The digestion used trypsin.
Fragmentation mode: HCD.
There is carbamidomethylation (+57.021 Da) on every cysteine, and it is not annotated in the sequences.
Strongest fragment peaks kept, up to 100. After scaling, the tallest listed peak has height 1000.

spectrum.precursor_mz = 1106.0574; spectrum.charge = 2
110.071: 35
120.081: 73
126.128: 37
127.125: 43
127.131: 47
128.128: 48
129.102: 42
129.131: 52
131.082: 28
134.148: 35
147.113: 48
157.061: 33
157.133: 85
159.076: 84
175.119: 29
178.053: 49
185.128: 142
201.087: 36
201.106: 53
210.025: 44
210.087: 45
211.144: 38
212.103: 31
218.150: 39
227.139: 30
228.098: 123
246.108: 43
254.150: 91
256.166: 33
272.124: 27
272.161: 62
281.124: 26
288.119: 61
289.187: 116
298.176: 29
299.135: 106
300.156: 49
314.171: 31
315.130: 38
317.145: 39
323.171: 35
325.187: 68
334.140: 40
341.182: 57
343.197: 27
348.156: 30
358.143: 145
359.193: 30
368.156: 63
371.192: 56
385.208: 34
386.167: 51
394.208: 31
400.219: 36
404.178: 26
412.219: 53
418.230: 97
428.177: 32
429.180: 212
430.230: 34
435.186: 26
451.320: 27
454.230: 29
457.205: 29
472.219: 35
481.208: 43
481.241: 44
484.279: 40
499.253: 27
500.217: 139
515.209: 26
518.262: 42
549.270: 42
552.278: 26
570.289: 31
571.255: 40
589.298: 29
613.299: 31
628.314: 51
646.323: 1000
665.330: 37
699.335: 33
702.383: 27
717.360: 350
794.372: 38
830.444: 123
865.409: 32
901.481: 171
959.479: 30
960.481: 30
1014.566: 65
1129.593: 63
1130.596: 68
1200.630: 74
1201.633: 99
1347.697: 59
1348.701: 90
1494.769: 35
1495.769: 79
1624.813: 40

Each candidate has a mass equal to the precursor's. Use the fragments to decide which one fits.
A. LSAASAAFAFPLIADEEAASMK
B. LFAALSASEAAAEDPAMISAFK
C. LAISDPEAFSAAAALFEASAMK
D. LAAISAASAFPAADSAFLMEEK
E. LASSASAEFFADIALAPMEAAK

The answer is E. Ion types: b and y; matched: 5 for A, 1 for B, 2 for C, 3 for D and 17 for E.

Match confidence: 99%
Peak labels:
  120.081 F immonium
  129.102 y1-H2O
  131.082 internal AS-CO
  147.113 y1
  157.133 a2
  159.076 internal AS
  185.128 b2
  201.087 internal AE
  218.150 y2
  228.098 internal ASS-H2O
  246.108 internal ASS
  254.150 b3-H2O
  256.166 internal ALA
  272.124 internal EAA
  272.161 b3
  288.119 internal SAE
  289.187 y3
  300.156 internal ADI
  317.145 internal ASSA
  334.140 internal FAD
  341.182 b4-H2O
  348.156 internal AEF
  358.143 internal PME
  359.193 b4
  371.192 internal ADIA
  400.219 y4-H2O
  412.219 b5-H2O
  418.230 y4
  429.180 internal APME
  430.230 b5
  435.186 internal SAEF
  481.208 internal FFAD
  499.253 b6-H2O
  500.217 internal PMEAA
  549.270 y5
  570.289 b7-H2O
  628.314 y6-H2O
  646.323 y6
  699.335 b8-H2O
  717.360 y7
  830.444 y8
  901.481 y9
  1014.566 y10
  1129.593 y11
  1130.596 y11 isotope
  1200.630 y12
  1201.633 y12 isotope
  1347.697 y13
  1348.701 y13 isotope